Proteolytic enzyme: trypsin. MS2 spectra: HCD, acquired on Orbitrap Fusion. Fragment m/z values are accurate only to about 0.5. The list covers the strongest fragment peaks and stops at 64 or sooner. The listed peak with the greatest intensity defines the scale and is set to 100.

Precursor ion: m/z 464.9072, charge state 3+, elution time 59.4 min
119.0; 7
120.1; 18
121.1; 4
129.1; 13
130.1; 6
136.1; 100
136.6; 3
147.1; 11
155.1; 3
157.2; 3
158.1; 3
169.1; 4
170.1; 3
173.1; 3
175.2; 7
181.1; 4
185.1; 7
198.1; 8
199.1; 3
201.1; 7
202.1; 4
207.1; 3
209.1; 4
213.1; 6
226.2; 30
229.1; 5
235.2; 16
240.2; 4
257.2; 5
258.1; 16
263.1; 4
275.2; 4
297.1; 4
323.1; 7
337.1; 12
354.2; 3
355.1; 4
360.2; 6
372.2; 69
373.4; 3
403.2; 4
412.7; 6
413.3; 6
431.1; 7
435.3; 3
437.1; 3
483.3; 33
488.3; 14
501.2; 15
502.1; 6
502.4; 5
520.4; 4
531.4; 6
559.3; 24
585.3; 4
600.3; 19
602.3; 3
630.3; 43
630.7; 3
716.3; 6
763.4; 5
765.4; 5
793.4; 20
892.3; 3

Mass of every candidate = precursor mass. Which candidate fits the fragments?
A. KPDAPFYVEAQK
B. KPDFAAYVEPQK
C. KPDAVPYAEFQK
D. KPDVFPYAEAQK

KPDFAAYVEPQK, option B.

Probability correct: 99%
Explained peaks: 120.1 is Imm-F | 129.1 is y1-H2O | 136.1 is Imm-Y | 147.1 is y1 | 198.1 is a2 | 209.1 is b2-NH3 | 226.2 is b2 | 258.1 is y2-NH3 | 275.2 is y2 | 323.1 is b3-H2O | 354.2 is y3-H2O | 372.2 is y3 | 373.4 is y3 isotope | 483.3 is y4-H2O | 488.3 is b4 | 501.2 is y4 | 502.1 is y4 isotope | 559.3 is b5 | 600.3 is y5 | 630.3 is b6 | 763.4 is y6 | 793.4 is b7